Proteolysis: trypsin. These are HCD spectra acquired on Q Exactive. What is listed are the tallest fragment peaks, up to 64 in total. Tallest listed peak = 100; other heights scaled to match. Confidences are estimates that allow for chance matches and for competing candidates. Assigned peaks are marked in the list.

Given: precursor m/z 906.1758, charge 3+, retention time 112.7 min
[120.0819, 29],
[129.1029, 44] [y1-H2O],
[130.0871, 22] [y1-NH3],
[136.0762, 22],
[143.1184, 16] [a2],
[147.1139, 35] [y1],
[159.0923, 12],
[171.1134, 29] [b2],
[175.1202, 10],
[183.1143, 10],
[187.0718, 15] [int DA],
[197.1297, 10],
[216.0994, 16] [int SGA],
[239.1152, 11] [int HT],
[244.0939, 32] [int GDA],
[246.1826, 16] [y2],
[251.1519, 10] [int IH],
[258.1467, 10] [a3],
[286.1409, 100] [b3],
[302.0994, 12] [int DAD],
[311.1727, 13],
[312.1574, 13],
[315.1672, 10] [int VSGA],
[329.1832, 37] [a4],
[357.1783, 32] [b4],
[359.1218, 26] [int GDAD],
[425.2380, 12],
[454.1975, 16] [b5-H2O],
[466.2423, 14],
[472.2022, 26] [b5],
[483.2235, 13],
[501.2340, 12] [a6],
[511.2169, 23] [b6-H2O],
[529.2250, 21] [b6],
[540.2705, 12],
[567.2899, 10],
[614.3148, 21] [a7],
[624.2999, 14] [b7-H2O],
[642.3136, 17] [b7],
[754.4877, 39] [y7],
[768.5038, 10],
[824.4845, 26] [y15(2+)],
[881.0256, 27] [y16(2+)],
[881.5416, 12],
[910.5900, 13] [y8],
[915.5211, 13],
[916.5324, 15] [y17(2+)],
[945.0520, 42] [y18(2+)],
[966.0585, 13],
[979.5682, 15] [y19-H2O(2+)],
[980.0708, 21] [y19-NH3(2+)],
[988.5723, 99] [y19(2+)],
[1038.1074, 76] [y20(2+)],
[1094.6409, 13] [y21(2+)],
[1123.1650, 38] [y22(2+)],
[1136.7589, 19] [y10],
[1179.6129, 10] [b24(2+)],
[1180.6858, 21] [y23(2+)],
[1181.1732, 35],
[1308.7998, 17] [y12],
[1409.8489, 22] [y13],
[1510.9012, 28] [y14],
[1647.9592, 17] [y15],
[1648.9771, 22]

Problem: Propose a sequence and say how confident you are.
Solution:
* LGDADGLVSGAIHTTGDLLRPGLQIVK: secure, 99%

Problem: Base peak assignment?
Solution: For m/z 286.1409, the assignment is b3: the first 3 residues (LGD), charge 1+.

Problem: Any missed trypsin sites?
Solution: Count: 0.

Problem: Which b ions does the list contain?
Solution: b2, b3, b4, b5, b6, b7 and b24.